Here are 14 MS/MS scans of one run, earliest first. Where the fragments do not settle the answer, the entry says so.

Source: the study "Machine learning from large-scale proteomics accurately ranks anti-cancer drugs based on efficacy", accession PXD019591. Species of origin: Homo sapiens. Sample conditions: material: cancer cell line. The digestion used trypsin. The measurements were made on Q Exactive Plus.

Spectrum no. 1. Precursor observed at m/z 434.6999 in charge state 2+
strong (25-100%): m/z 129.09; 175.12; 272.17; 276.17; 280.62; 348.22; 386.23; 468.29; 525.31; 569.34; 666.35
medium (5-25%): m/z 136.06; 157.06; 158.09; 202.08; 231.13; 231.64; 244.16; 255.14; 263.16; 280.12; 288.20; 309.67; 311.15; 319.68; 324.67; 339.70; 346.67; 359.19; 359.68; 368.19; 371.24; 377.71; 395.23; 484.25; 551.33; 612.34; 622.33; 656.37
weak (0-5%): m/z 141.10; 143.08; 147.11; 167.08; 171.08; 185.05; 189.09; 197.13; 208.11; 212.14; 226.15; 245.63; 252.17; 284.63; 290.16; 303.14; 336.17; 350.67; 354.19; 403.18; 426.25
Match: NSTT[+79.9663]LPR
Match probability: 95%
Not ruled out: none
Intensity explained: 29%
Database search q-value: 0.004
Stretches of unproven order: N1-S2, T4-L5
Annotated peaks: 158.09 y1-NH3; 175.12 y1; 185.05 b2-NH3; 202.08 b2; 255.14 y2-NH3; 272.17 y2; 303.14 b3; 468.29 y4-H3PO4; 569.34 y5-H3PO4; 656.37 y6-H3PO4

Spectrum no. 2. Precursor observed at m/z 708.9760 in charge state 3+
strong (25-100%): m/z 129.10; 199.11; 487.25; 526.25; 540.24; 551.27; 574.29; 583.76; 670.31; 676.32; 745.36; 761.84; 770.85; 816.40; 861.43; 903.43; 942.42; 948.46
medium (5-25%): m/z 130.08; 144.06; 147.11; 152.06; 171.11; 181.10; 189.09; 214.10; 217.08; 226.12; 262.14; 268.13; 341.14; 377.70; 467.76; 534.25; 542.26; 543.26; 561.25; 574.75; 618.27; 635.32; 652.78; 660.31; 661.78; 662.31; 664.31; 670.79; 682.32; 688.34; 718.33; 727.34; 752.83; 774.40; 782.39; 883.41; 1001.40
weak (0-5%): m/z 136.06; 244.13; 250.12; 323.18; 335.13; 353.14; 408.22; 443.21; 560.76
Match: S[+79.9663]PRPQSFC[+57.0215]HSSSISPQDK
Match probability: 95%
Not ruled out: none
Intensity explained: 49%
Stretches of unproven order: S1-C8, S12-I13, P15-Q16
Annotated peaks: 129.10 y1-H2O; 130.08 y1-NH3; 147.11 y1; 226.12 PQ internal; 244.13 y4 2+; 262.14 y2; 323.18 b3-H3PO4; 341.14 PQD internal; 487.25 y4; 534.25 y10-H2O 2+; 540.24 b9-H3PO4 2+; 543.26 y10 2+; 574.29 y5; 583.76 b10-H3PO4 2+; 635.32 b6-H3PO4; 670.79 b12-H3PO4 2+; 676.32 p-H3PO4 3+; 727.34 b13-H3PO4 2+; 770.85 b14-H3PO4 2+; 774.40 y7; 782.39 b7-H3PO4; 861.43 y8; 883.41 b16-H3PO4 2+; 942.42 b8-H3PO4; 948.46 y9

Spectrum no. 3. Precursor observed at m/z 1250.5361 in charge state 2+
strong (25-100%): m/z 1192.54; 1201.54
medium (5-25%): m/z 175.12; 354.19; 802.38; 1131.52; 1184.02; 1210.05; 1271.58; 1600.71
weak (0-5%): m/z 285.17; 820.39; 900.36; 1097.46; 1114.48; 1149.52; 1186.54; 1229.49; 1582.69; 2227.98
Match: RQS[+79.9663]GLYDSQNPPTVNNC[+57.0215]AQDR
Match probability: 90%
Not ruled out: none
Intensity explained: 75%
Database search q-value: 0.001
Stretches of unproven order: R1-Q2, S3-D7, S8-N10, P11-D20
Annotated peaks: 175.12 y1; 285.17 b2; 354.19 b3-H3PO4; 802.38 b7-H3PO4; 820.39 b15-H3PO4 2+; 900.36 b7; 1114.48 b20-H3PO4 2+; 1131.52 b10-H3PO4; 1201.54 p-H3PO4 2+; 1229.49 b10; 1271.58 y11; 1582.69 y14-H2O; 1600.71 y14; 2227.98 b20-H3PO4

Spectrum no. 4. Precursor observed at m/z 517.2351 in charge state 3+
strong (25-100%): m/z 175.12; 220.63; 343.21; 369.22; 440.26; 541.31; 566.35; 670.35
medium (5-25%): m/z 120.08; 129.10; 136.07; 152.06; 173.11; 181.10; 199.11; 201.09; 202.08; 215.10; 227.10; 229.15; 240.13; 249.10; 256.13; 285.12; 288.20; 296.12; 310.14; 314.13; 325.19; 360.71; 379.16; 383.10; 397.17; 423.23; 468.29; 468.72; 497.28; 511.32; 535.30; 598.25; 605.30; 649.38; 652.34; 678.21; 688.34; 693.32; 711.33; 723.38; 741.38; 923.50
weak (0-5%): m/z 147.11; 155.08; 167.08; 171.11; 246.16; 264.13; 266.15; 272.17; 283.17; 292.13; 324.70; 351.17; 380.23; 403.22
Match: SNT[+79.9663]PESIAETPPAR
Match probability: 85%
Not ruled out: S[+79.9663]NTPESIAETPPAR (prob. 10%); SNTPES[+79.9663]IAETPPAR (prob. 5%)
Same sequence; the site is what is uncertain.
Intensity explained: 56%
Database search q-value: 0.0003
Stretches of unproven order: S1-N2, P4-I7, P12-A13
Annotated peaks under the best match: 171.11 TP-CO internal; 175.12 y1; 181.10 TP-H2O internal; 199.11 TP internal; 201.09 AE internal; 202.08 b2; 220.63 y4 2+; 227.10 PE internal; 266.15 PPA internal; 285.12 b3-H3PO4; 296.12 PES-H2O internal; 314.13 PES internal; 343.21 y3; 383.10 b3; 423.23 y4-NH3; 440.26 y4; 541.31 y5; 598.25 b6-H3PO4; 652.34 y6-H2O; 670.35 y6; 678.21 b6-H2O; 711.33 b7-H3PO4; 723.38 y7-H2O; 741.38 y7; 923.50 y9-H2O

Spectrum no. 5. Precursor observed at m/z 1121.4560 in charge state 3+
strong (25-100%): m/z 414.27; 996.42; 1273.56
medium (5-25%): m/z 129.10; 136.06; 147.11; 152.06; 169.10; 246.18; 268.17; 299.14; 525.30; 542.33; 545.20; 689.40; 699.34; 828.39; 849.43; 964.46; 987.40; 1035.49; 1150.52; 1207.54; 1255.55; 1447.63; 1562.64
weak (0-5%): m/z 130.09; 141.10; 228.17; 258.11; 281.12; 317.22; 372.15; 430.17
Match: KQEAQNEQTSEPSNMDGNS[+79.9663]GDADC[+57.0215]FQPAVK
Match probability: 95%
Not ruled out: KQEAQNEQTSEPS[+79.9663]NMDGNSGDADC[+57.0215]FQPAVK (prob. 5%)
Same sequence; the site is what is uncertain.
Intensity explained: 94%
Stretches of unproven order: K1-N6, Q8-E11, P12-S19
Annotated peaks under the best match: 129.10 y1-H2O; 130.09 y1-NH3; 141.10 PA-CO internal; 147.11 y1; 169.10 PA internal; 228.17 y2-H2O; 246.18 y2; 258.11 QE internal; 268.17 PAV internal; 281.12 PSN-H2O internal; 299.14 PSN internal; 317.22 y3; 372.15 QNE internal; 414.27 y4; 430.17 PSNM internal; 525.30 y5-NH3; 542.33 y5; 545.20 PSNMD internal; 689.40 y6; 699.34 b6; 828.39 b7; 849.43 y7; 964.46 y8; 996.42 y19-H3PO4 2+; 1035.49 y9; 1150.52 y10; 1207.54 y11; 1255.55 b11-H2O; 1273.56 b11; 1447.63 y14-H3PO4; 1562.64 y15-H3PO4

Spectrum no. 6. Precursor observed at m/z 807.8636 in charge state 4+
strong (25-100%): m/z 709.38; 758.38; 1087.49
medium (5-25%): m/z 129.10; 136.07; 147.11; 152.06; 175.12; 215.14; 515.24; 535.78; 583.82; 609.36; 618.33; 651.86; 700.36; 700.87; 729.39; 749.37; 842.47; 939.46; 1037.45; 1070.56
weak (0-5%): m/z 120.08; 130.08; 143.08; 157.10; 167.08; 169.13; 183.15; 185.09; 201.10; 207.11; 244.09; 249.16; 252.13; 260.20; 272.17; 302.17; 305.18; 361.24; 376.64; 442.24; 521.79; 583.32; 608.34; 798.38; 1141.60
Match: SPHS[+79.9663]PSPIATPPSQSSSC[+57.0215]SDAPMLSTVHSAK
Match probability: 40%
Not ruled out: SPHSPS[+79.9663]PIATPPSQSSSC[+57.0215]SDAPMLSTVHSAK (prob. 30%); S[+79.9663]PHSPSPIATPPSQSSSC[+57.0215]SDAPMLSTVHSAK (prob. 10%); SPHSPSPIAT[+79.9663]PPSQSSSC[+57.0215]SDAPMLSTVHSAK (prob. 5%)
Same sequence; the site is what is uncertain.
Annotated peaks under the best match: 129.10 y1-H2O; 130.08 y1-NH3; 147.11 y1; 157.10 a2; 167.08 b2-H2O; 185.09 b2; 302.17 LST internal; 305.18 y3; 376.64 b7-H2O 2+; 442.24 y4; 535.78 y10 2+; 729.39 y7; 842.47 y8; 1037.45 b10-H2O; 1070.56 y10; 1087.49 y21 2+; 1141.60 y11

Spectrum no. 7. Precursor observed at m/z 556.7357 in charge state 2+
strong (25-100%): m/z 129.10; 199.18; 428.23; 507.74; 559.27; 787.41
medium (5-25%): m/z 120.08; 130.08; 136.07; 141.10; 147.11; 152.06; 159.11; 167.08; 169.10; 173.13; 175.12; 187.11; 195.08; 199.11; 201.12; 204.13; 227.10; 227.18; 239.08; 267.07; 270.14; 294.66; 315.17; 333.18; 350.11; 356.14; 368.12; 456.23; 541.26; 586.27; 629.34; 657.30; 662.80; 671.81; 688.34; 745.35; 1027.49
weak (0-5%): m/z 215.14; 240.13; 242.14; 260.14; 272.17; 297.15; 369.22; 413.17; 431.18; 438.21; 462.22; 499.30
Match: S[+79.9663]VTWPEEGK
Match probability: 98%
Not ruled out: none
Intensity explained: 45%
Stretches of unproven order: S1-V2
Annotated peaks: 129.10 y1-H2O; 147.11 y1; 169.10 b2-H3PO4; 187.11 y2-NH3; 204.13 y2; 239.08 a2; 267.07 b2; 270.14 b3-H3PO4; 315.17 y3-H2O; 333.18 y3; 350.11 b3-H2O; 356.14 PEE internal; 368.12 b3; 413.17 PEEG internal; 456.23 b4-H3PO4; 462.22 y4; 507.74 p-H3PO4 2+; 541.26 y5-H2O; 559.27 y5; 745.35 y6

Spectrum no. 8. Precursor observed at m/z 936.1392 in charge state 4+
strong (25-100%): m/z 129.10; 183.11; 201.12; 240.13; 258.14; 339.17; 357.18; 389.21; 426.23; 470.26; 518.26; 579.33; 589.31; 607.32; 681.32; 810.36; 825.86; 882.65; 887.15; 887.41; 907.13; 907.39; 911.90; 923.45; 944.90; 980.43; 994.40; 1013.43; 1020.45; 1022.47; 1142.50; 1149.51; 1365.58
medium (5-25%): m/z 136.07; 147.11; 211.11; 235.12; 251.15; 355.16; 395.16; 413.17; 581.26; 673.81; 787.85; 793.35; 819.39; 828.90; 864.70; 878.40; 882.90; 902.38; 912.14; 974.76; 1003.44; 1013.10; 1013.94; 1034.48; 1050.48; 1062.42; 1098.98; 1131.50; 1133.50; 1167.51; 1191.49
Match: EVQIHPDSDQISGLHGNS[+79.9663]FHS[+79.9663]EDEIEYENQK
Match probability: 90%
Not ruled out: EVQIHPDSDQIS[+79.9663]GLHGNSFHS[+79.9663]EDEIEYENQK (prob. 5%)
Same sequence; the site is what is uncertain.
Intensity explained: 53%
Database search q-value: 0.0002
Stretches of unproven order: E1-Q3, P6-Q10, I11-H15, G16-E22, D23-E24, N29-Q30
Annotated peaks under the best match: 129.10 y1-H2O; 136.07 immonium Y; 147.11 y1; 201.12 a2; 211.11 b2-H2O; 235.12 HP internal; 251.15 IH internal; 258.14 y2-NH3; 339.17 b3-H2O; 357.18 b3; 389.21 y3; 470.26 b4; 518.26 y4; 579.33 a5; 589.31 b5-H2O; 607.32 b5; 681.32 y5; 810.36 y6; 828.90 b15 2+; 923.45 y7; 994.40 y16-H3PO4 2+; 1003.44 b9-H2O; 1022.47 b19-H3PO4 2+; 1034.48 y8-H2O; 1131.50 b10-H2O; 1149.51 b10; 1167.51 y9; 1191.49 y20-H3PO4 2+; 1365.58 y11-H3PO4

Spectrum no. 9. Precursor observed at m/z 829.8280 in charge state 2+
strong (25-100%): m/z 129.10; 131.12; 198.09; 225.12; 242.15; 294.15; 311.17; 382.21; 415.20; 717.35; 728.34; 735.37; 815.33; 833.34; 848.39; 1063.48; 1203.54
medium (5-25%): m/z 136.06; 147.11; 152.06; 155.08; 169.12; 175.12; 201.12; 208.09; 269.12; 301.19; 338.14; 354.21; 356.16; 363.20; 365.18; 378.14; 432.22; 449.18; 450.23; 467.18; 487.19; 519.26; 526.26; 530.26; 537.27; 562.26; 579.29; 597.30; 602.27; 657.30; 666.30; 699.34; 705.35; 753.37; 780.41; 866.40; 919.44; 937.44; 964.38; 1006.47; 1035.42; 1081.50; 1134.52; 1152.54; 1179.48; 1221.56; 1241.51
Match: LQS[+79.9663]AGSAMPTSSS[+79.9663]FK
Match probability: 75%
Not ruled out: LQS[+79.9663]AGSAMPTSS[+79.9663]SFK (prob. 20%)
Same sequence; the site is what is uncertain.
Annotated peaks under the best match: 129.10 y1-H2O; 147.11 y1; 225.12 b2-NH3; 242.15 b2; 311.17 b3-H3PO4; 363.20 y3-H3PO4; 382.21 b4-H3PO4; 450.23 y4-H3PO4; 526.26 b6-H3PO4; 537.27 y5-H3PO4; 597.30 b7-H3PO4; 728.34 b8-H3PO4; 735.37 y7-H3PO4; 815.33 y7-H2O; 833.34 y7; 866.40 y8-H3PO4; 937.44 y9-H3PO4; 964.38 y8; 1035.42 y9; 1081.50 y11-H3PO4; 1152.54 y12-H3PO4; 1179.48 y11

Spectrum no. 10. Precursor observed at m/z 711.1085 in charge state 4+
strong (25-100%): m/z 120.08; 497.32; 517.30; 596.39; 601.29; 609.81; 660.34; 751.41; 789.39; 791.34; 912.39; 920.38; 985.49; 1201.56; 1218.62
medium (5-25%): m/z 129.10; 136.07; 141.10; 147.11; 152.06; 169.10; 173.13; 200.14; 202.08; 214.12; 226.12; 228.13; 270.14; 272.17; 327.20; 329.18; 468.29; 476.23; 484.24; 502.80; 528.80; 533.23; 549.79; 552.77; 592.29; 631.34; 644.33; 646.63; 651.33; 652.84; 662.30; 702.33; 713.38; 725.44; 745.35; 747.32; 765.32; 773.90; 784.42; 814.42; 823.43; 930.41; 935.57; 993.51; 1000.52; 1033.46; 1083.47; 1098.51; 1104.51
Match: S[+79.9663]ISKDSLASNIVNLTPQNQPHPTATK
Match probability: 55%
Not ruled out: SIS[+79.9663]KDSLASNIVNLTPQNQPHPTATK (prob. 20%); SISKDS[+79.9663]LASNIVNLTPQNQPHPTATK (prob. 15%)
Same sequence; the site is what is uncertain.
Annotated peaks under the best match: 129.10 y1-H2O; 147.11 y1; 270.14 b3-H3PO4; 327.20 NIV internal; 329.18 NLT internal; 517.30 y5; 533.23 b10-H2O 2+; 549.79 b11-H3PO4 2+; 552.77 y10-NH3 2+; 609.81 y11 2+; 651.33 y12-H2O 2+; 660.34 y12 2+; 702.33 PQNQPH internal; 713.38 b7-H3PO4; 751.41 y7; 773.90 y14 2+; 784.42 b8-H3PO4; 823.43 y15 2+; 985.49 b10-H3PO4; 993.51 y9; 1083.47 b10; 1218.62 y11

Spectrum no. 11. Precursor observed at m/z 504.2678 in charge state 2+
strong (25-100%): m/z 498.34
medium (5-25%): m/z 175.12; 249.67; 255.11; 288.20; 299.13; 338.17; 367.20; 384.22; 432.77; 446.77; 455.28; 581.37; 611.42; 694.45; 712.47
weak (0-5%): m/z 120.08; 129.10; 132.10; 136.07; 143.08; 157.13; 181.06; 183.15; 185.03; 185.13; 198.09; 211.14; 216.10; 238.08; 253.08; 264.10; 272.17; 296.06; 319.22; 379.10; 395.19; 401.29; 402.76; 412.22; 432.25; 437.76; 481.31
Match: S[+79.9663]QTLPIIR
Match probability: 98%
Not ruled out: none
Intensity explained: 62%
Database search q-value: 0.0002
Stretches of unproven order: S1-Q2
Annotated peaks: 175.12 y1; 183.15 LP-CO internal; 198.09 b2-H3PO4; 211.14 LP internal; 249.67 y4 2+; 288.20 y2; 296.06 b2; 299.13 b3-H3PO4; 379.10 b3-H2O; 401.29 y3; 412.22 b4-H3PO4; 455.28 p-H3PO4 2+; 481.31 y4-NH3; 498.34 y4; 611.42 y5; 694.45 y6-H2O; 712.47 y6

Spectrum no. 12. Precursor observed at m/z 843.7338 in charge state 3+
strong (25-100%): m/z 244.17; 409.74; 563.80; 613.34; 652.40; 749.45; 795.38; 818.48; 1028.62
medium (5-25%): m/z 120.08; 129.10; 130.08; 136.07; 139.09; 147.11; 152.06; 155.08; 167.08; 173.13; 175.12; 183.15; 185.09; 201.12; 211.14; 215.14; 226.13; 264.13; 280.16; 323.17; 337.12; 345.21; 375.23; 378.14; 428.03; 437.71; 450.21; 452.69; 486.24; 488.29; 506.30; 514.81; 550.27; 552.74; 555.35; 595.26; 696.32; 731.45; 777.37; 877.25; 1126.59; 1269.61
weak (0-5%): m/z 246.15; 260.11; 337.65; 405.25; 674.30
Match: LSPFHGSS[+79.9663]PPQSTPLS[+79.9663]PPPLTPK
Match probability: 55%
Not ruled out: LSPFHGS[+79.9663]SPPQSTPLS[+79.9663]PPPLTPK (prob. 20%); LSPFHGSSPPQS[+79.9663]TPLS[+79.9663]PPPLTPK (prob. 5%); LSPFHGSSPPQST[+79.9663]PLS[+79.9663]PPPLTPK (prob. 5%)
Same sequence; the site is what is uncertain.
Annotated peaks under the best match: 120.08 immonium F; 129.10 y1-H2O; 147.11 y1; 167.08 SP-H2O internal; 173.13 a2; 183.15 PL-CO internal; 185.09 SP internal; 201.12 b2; 211.14 PL internal; 215.14 LT internal; 244.17 y2; 280.16 b3-H2O; 323.17 PPQ internal; 345.21 y3; 375.23 y7 2+; 378.14 PLS[+79.9663] internal; 405.25 PPPL internal; 409.74 y8-H3PO4 2+; 506.30 PPPLT internal; 514.81 y10-H3PO4 2+; 563.80 y10 2+; 652.40 y6; 731.45 y7-H2O; 749.45 y7; 795.38 b8-H3PO4; 818.48 y8-H3PO4; 1028.62 y10-H3PO4; 1126.59 y10

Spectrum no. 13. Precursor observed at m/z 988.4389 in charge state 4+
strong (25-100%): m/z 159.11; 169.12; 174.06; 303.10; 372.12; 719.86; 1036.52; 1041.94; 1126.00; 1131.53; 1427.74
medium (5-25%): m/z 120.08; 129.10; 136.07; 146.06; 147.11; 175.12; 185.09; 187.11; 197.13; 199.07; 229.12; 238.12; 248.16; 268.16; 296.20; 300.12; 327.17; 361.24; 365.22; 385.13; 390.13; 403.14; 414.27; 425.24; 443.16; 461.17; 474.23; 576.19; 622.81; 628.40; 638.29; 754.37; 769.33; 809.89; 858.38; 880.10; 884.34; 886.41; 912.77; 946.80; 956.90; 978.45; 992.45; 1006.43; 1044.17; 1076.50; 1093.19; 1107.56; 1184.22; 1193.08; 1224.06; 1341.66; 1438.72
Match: [+42.0106]-MESADFYEAEPRPPMSSHLQS[+79.9663]PPHAPSSAAFGFPR
Match probability: 85%
Not ruled out: none
Intensity explained: 44%
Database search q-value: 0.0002
Stretches of unproven order: F6-E10, P11-S17, H18-S21, P26-P34
Annotated peaks: 120.08 immonium F; 136.07 immonium Y; 146.06 a1; 174.06 b1; 175.12 y1; 185.09 PS internal; 303.10 b2; 372.12 b3-H2O; 390.13 b3; 403.14 ESAD internal; 443.16 b4-H2O; 461.17 b4; 576.19 b5; 622.81 y12 2+; 719.86 y14 2+; 754.37 y15-H3PO4 2+; 858.38 y16-H2O 2+; 912.77 y25 3+; 992.45 y18 2+; 1036.52 y10; 1107.56 y11; 1193.08 y23-H3PO4 2+; 1341.66 y13; 1438.72 y14

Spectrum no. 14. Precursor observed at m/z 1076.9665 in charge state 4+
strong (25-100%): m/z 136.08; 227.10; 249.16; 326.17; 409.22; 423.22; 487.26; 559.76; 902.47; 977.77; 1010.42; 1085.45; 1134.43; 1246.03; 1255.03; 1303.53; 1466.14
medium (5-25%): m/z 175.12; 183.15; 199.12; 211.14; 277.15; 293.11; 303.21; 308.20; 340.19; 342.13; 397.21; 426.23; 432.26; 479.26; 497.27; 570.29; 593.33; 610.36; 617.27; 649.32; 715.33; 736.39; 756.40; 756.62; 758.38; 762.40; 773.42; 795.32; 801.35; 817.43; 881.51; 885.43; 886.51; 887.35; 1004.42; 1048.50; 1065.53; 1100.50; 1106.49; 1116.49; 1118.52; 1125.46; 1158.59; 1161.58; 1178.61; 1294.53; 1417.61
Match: YLPLNTALYEPPLDPELPALDS[+79.9663]DGDS[+79.9663]DDGEDGRGDEKR
Match probability: 90%
Not ruled out: none
Intensity explained: 45%
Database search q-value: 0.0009
Stretches of unproven order: Y1-L2, P3-A7, Y9-E10, P11-D27, G29-D31, G32-D35
Annotated peaks: 136.08 immonium Y; 175.12 y1; 249.16 a2; 277.15 b2; 303.21 y2; 308.20 PPL internal; 326.17 PLD internal; 340.19 PEL internal; 342.13 DPE internal; 397.21 PALD internal; 409.22 y7 2+; 423.22 PPLD internal; 426.23 PLNT internal; 432.26 y3; 497.27 PLNTA internal; 559.76 y10 2+; 610.36 PLNTAL internal; 617.27 y11 2+; 649.32 PPLDPE internal; 756.40 b7-NH3; 773.42 b7; 795.32 y15-H3PO4 2+; 817.43 y7; 886.51 b8; 1100.50 y10-H2O; 1118.52 y10; 1134.43 y21-H3PO4 2+; 1161.58 b10-NH3; 1178.61 b10; 1417.61 y13-H3PO4